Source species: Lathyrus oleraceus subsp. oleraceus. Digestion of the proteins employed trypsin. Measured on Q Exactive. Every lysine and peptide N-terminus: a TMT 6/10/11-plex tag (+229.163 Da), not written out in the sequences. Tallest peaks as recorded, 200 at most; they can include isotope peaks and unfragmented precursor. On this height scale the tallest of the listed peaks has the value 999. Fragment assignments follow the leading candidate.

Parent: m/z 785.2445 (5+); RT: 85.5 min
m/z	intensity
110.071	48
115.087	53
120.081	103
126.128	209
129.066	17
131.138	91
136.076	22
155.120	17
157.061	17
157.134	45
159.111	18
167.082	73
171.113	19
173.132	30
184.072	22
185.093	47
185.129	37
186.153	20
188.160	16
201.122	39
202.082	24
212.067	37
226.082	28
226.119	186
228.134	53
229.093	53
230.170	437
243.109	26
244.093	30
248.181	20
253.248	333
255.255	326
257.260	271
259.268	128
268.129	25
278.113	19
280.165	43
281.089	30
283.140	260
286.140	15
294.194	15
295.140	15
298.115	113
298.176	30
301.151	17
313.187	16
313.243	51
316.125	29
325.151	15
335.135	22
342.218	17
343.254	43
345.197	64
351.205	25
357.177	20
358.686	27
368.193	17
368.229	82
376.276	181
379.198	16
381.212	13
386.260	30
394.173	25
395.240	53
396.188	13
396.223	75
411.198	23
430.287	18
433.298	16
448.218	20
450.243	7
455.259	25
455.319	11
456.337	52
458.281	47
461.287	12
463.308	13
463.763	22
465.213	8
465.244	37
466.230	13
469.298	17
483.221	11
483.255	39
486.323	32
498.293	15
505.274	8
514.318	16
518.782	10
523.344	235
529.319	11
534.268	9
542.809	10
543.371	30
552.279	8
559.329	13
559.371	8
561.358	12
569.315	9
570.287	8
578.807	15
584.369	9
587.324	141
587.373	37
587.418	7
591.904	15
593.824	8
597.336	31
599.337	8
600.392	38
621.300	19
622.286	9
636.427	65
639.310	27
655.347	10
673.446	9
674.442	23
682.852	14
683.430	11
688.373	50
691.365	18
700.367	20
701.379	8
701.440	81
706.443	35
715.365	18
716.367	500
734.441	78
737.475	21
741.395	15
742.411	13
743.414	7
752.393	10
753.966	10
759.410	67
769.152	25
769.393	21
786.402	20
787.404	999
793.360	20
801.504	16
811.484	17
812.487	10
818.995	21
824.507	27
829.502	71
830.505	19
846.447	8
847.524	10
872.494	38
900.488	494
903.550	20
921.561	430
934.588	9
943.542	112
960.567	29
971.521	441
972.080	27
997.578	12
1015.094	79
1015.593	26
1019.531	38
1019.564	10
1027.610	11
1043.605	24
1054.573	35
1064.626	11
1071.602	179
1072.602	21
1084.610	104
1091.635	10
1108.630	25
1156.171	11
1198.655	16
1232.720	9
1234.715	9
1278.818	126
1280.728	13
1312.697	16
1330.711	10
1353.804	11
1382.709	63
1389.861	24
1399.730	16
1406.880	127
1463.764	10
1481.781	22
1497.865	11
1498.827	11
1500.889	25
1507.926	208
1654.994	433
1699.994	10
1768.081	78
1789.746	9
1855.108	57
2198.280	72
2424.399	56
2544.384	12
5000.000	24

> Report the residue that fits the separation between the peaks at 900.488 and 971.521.
The observed gap, 71.033, agrees with the residue mass of alanine (A), 71.037.

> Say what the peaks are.
y1: 376.276
y2: 523.344
y3: 636.427
y4: 737.475
y5: 824.507
y6: 921.561
y6++: 461.287
y7: 1278.818
y8: 1406.880
y9: 1507.926
y10: 1654.994
y11: 1768.081
y12: 1855.108
y14++: 1015.094
y18: 2424.399
b1: 345.197
b2: 458.281
b3: 587.324
b4: 716.367
b5: 787.404
b6: 900.488
b7: 971.521
b8: 1084.610
b9: 1198.655
b10: 1312.697
b11: 1399.730
y6-H2O: 903.550
y8-NH3: 1389.861
y10-H2O++: 818.995
y16-NH3++: 1091.635
b3-H2O: 569.315
b5-H2O: 769.393
b11-NH3: 1382.709
b12-NH3: 1481.781
a2: 430.287
a3: 559.329
a4: 688.373
a5: 759.410
a6: 872.494
AI-CO internal: 157.134
PS-H2O internal: 167.082
GL internal: 171.113
NS-H2O internal: 184.072
PS internal: 185.093
AI internal: 185.129
LS internal: 201.122
NS internal: 202.082
PQ internal: 226.119
LN internal: 228.134
NN internal: 229.093
PST-H2O internal: 268.129
PQG internal: 283.140
PST internal: 286.140
NNS-H2O internal: 298.115
NSV internal: 301.151
NNS internal: 316.125
PQGL internal: 396.223
KP internal: 455.319
PQGLS internal: 483.255
QK internal: 486.323
PQGLSS internal: 570.287
TQK internal: 587.373
FTQK internal: 734.441
imm. F: 120.081
cleaved tag: 230.170
reporter: 126.128
reporter: 131.138
y14++ 13C: 1015.593

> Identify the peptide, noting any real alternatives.
- DLEEAIALNNSVPQGLSSSIFTQKPSTIFK: 0.99

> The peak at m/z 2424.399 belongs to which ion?
That's y18 at m/z 2424.399, in other words the last 18 residues (PQGLSSSIFTQKPSTIFK), charge 1+.